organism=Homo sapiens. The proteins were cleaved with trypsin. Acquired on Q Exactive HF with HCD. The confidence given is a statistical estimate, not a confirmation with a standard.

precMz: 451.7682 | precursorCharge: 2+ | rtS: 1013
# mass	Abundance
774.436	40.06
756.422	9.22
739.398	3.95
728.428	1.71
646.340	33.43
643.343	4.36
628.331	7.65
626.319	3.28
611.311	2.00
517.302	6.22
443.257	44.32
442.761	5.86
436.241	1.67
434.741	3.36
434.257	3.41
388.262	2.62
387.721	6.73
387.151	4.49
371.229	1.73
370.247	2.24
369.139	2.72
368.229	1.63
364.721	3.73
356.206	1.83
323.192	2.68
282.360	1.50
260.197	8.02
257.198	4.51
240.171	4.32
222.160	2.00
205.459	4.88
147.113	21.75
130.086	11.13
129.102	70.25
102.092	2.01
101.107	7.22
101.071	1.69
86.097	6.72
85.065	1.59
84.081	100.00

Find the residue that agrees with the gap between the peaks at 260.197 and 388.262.
For a gap of 128.065, the match is glutamine (Q), with residue mass 128.059.

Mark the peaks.
y1 +K 147.113
y2 +L 260.197
y3 +Q 388.262
y4 +E 517.302
y5 +E 646.340
y6 +K 774.436
y6^2 387.721
b2 +KK 257.198
b5 +EEQ 643.343
b6 +L 756.422
y1-H2O 129.102
y1-NH3 130.086
y3-H2O 370.247
y3-NH3 371.229
y5-H2O 628.331
b2-NH3 240.171
b3-H2O 368.229
b5-NH3 626.319
b6-NH3 739.398
a1 101.107
a6 728.428
prec-H2O^2 442.761
prec-NH3^2 443.257
EEQ-H2O internal 369.139
EEQ internal 387.151
K-NH3 immonium 84.081
L/I immonium 86.097
Q immonium 101.071

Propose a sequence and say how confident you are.
KKEEQLK
Posterior probability: 99%